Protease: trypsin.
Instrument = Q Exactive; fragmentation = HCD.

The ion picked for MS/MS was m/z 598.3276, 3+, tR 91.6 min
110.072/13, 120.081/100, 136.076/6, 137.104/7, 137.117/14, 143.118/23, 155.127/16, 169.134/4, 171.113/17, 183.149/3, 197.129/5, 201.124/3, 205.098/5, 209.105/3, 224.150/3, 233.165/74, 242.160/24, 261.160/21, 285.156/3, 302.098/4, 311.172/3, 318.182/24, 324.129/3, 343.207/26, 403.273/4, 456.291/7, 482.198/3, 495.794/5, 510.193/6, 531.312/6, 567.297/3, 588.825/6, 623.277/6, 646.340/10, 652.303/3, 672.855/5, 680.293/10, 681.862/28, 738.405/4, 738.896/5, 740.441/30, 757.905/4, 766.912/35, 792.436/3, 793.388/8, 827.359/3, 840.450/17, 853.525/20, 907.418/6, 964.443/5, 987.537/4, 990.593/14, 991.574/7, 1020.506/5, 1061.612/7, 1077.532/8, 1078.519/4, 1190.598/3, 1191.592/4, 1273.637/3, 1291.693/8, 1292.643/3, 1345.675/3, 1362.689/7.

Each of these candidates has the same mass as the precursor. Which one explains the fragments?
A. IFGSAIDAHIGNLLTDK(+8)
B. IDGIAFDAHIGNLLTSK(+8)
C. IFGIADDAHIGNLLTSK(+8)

Answer: C, IFGIADDAHIGNLLTSK(+8). Matched b and y ions: 6 for A, 12 for B and 19 for C.

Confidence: 0.99
Fragment assignments:
- 120.081: immonium F
- 233.165: a2
- 766.912: y15 2+
- 740.441: y7
- 681.862: y13 2+
- 343.207: y3
- 242.160: y2
- 318.182: b3
- 143.118: internal GI-CO
- 261.160: b2
- 853.525: y8
- 171.113: internal GI
- 840.450: y16 2+
- 155.127: y1
- 137.117: y1-H2O
- 990.593: y9
- 110.072: immonium H
- 646.340: y12 2+
- 1291.693: y12
- 456.291: y4
- 1061.612: y10
- 588.825: y11 2+
- 531.312: y10 2+
- 495.794: y9 2+
- 672.855: y13-H2O 2+
- 205.098: internal FG
- 738.405: y14 2+
- 302.098: internal ADD
- 757.905: y15-H2O 2+
- 285.156: internal IGN
- 209.105: internal AH
- 224.150: y2-H2O
- 1345.675: y13-NH3
- 324.129: internal DAH